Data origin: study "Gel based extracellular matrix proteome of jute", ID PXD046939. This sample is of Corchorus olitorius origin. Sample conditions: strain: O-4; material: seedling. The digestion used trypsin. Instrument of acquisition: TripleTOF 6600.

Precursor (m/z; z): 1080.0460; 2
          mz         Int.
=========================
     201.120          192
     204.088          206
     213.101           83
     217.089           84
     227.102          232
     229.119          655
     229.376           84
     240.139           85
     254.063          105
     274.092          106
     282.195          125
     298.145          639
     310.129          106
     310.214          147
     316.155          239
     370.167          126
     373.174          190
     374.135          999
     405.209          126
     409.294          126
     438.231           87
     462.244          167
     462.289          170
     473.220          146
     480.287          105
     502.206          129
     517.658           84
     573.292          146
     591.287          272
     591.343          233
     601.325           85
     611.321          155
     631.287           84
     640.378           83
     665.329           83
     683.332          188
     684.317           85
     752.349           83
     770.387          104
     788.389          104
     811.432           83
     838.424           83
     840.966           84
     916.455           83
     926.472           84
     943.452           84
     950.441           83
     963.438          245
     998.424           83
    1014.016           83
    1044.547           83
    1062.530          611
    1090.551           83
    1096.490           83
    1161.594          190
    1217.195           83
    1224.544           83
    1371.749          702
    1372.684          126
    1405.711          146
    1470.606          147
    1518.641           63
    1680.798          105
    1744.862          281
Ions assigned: y4 (462.244), y5 +E (591.287), y9 (963.438), y10 +V (1062.530), y11 +V (1161.594), y13 +PL (1371.749), y16 +PEM[Oxidation] (1744.862), b2 +VE (229.119), b3 +S (316.155), y5-H2O (573.292), y10-H2O (1044.547), b3-H2O (298.145), b14-CH4SO (1405.711), a2 (201.120), int PE (227.102), int PLV (310.214), int VSDA (373.174), int PEM[Oxidation] (374.135), int PEM[Oxidation]PLV (683.332)
Peptide candidates:
#1 VESVPEM[Oxidation]PLVVSDAVESVEK (prob. 90%)
Chemical formula: C93H155N21O35S
Theoretical neutral mass: 2158.0715 Da
Error: +2.7 ppm
Matched intensity: 57%
Backbone bonds with an ion: 9 of 19
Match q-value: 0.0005
Protein: Ribosomal protein L4/L1e (COLO4_27096, A0A1R3HT88)
Protein's organism: Corchorus olitorius
Order not fixed by the main ion series: V1-E2, P5-M7, P8-L9, S12-V15, S17-K20